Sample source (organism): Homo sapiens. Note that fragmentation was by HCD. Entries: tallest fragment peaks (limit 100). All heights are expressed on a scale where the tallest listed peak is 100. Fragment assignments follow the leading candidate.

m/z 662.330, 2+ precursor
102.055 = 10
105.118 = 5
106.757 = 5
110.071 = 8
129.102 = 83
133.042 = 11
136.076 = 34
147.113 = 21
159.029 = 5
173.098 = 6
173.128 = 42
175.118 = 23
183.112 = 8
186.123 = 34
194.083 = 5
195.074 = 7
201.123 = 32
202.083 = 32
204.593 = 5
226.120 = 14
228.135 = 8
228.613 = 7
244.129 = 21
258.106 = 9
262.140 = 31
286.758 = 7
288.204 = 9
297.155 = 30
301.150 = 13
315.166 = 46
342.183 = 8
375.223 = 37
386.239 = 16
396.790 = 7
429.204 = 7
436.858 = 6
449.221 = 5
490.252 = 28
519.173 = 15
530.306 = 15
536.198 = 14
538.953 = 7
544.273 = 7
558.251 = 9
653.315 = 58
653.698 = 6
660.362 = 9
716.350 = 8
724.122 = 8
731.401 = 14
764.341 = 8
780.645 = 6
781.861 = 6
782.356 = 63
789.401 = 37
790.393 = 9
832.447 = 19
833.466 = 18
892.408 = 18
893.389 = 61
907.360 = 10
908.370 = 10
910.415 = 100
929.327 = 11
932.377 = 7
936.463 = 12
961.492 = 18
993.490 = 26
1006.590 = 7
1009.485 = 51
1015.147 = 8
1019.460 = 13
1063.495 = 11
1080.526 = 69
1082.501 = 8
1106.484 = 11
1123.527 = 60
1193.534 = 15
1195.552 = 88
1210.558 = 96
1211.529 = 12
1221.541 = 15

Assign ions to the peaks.
910.42  y7+
1210.56  y10+
129.10  y1-H2O+
782.36  y6+
893.39  y7-NH3+
1123.53  y9+
653.32  y5+
1009.49  y8+
315.17  b3+
173.13  a2+
375.22  y3+
136.08  imm. Y
201.12  b2+
202.08  internal SN
262.14  y2+
297.16  b3-H2O+
490.25  y4+
244.13  y2-H2O+
147.11  y1+
892.41  y7-H2O+
1193.53  y10-NH3+
536.20  internal QEYD
301.15  internal SNV
102.06  imm. E
258.11  internal QE
228.14  internal VQ
764.34  y6-H2O+
183.11  b2-H2O+

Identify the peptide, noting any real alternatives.
ISNVQEYDLDK 0.90

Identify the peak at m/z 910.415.
m/z 910.415, ion y7+, the last 7 residues (QEYDLDK), charge 1+.

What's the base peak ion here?
The peak at m/z 910.415 is assigned to y7+, which represents the last 7 residues (QEYDLDK), charge 1+.